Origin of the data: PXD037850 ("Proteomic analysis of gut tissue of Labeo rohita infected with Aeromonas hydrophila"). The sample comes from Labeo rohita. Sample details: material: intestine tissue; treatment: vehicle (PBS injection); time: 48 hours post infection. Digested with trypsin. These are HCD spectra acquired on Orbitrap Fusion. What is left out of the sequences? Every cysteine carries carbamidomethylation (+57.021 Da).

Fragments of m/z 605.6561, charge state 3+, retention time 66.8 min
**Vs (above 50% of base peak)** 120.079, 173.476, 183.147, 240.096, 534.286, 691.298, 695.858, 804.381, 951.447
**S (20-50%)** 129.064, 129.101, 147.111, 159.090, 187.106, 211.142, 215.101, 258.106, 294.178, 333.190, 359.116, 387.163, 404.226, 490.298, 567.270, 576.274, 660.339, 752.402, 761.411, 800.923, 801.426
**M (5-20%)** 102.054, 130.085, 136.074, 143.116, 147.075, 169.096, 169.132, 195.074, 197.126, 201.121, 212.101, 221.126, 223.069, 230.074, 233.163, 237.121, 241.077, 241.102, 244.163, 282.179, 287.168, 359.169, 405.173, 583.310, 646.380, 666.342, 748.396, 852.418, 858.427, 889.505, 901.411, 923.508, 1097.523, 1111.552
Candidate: VDPLATEAEKDGVPVFK
Assignment confidence: 99%
Other possibilities: none found
Monoisotopic mass: 1813.9462 Da | Protein: RNA helicase (ROHU_021878, A0A498N7N1) | Species: Labeo rohita
Marked peaks: {"y1": 147.111, "y2": 294.178, "y3++": 197.126, "y4": 490.298, "y6": 646.380, "y7": 761.411, "y8": 889.505, "y12++": 660.339, "y13++": 695.858, "y14++": 752.402, "y15++": 800.923, "y15+++": 534.286, "b2": 215.101, "y1-H2O": 129.101, "y1-NH3": 130.085, "b11-H2O++": 576.274, "a2": 187.106, "int(PLA)": 282.179, "E immonium": 102.054, "F immonium": 120.079, "y15++ iso1": 801.426}
Looks chimeric with: EQFLDGDAWK/2 at m/z 604.78, with b2 258.106, y2 333.190, y3 404.226, b3 405.173, y6 691.298, y7 804.381, y8 951.447